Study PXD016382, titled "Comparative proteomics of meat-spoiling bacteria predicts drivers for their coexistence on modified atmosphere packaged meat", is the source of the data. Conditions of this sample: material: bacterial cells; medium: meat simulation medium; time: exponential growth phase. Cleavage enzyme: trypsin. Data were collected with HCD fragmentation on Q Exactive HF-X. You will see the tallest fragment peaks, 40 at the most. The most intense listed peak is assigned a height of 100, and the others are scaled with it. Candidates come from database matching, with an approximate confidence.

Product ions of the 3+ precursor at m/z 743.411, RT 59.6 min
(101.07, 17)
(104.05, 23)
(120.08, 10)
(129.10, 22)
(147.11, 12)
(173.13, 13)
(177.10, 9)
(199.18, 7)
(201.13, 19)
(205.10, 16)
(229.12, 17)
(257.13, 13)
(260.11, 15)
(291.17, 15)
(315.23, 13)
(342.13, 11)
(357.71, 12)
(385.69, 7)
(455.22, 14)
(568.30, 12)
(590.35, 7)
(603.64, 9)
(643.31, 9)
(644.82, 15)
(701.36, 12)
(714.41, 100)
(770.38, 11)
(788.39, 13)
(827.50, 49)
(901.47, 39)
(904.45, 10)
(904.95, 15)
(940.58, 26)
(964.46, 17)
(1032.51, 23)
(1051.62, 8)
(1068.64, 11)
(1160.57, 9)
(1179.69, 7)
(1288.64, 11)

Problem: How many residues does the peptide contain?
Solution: It contains 19 residues.

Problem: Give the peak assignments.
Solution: [(147.11, "y(1)"), (714.41, "y(6)"), (357.71, "y(6) 2+"), (827.50, "y(7)"), (940.58, "y(8)"), (1068.64, "y(9)"), (701.36, "b(6)"), (788.39, "b(7)"), (901.47, "b(8)"), (1032.51, "b(9)"), (1160.57, "b(10)"), (1288.64, "b(11)"), (644.82, "b(11) 2+"), (129.10, "y(1)-H2O"), (1051.62, "y(9)-NH3"), (770.38, "b(7)-H2O"), (385.69, "b(7)-H2O 2+"), (173.13, "int. SL-CO"), (201.13, "int. SL"), (229.12, "int. ID"), (257.13, "int. QQ"), (260.11, "int. MQ"), (342.13, "int. PED"), (455.22, "int. IPED"), (568.30, "int. PEDLL"), (101.07, "imm. Q"), (104.05, "imm. M")]

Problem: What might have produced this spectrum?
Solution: KIDESQSLMQQIIPEDLLK, almost certain

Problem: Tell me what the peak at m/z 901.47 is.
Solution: The annotation at m/z 901.47 is b(8), which stands for the first 8 residues (KIDESQSL), charge 1+.

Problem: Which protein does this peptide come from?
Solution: ATP-dependent Clp protease ATP-binding subunit ClpX (clpX, A0AAW9K002, Carnobacterium maltaromaticum), residues 273 to 291.

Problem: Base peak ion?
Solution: Peak m/z 714.41 -> y(6): the last 6 residues (PEDLLK), charge 1+.

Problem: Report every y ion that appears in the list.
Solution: y1, y6, y7, y8 and y9.